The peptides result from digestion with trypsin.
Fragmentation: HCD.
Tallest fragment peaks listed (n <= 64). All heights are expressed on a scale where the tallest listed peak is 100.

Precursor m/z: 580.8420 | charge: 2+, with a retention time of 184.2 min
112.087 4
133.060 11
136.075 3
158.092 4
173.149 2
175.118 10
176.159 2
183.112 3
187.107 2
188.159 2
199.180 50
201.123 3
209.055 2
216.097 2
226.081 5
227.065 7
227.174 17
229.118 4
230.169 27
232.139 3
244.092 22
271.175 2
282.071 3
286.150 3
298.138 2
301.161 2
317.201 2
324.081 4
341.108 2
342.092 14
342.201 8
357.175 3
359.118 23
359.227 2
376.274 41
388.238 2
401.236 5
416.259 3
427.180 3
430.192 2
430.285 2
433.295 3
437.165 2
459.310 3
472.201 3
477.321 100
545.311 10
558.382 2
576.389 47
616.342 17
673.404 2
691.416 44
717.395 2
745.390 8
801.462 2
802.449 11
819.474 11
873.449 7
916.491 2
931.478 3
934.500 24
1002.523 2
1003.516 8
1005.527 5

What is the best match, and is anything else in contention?
LLDQDVTK[TMT6plex]
Reliability: 99%

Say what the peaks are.
477.321 [y_2]; 199.180 [a_2]; 576.389 [y_3]; 691.416 [y_4]; 376.274 [y_1]; 230.169 [tag ion]; 934.500 [y_6]; 359.118 [int(DQD)]; 244.092 [int(DQ)]; 227.174 [b_2]; 802.449 [y_5-NH3]; 819.474 [y_5]; 342.201 [b_3]; 401.236 [y_5-H2O²⁺]; 229.118 [int(LD)]; 472.201 [int(LDQD)]; 183.112 [int(VT-H2O)]; 357.175 [int(LDQ)]; 201.123 [int(VT)]; 459.310 [y_2-H2O]; 801.462 [y_5-H2O]; 558.382 [y_3-H2O]; 216.097 [int(DQ-CO)]; 916.491 [y_6-H2O]; 673.404 [y_4-H2O]

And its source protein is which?
Calcium-dependent protein kinase (CrCDPK1, A8IHF4), residues 265 to 272.

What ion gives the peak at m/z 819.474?
Ion y_5 is the peak at m/z 819.474: the last 5 residues (QDVTK), charge 1+.

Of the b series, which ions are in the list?
b2 and b3.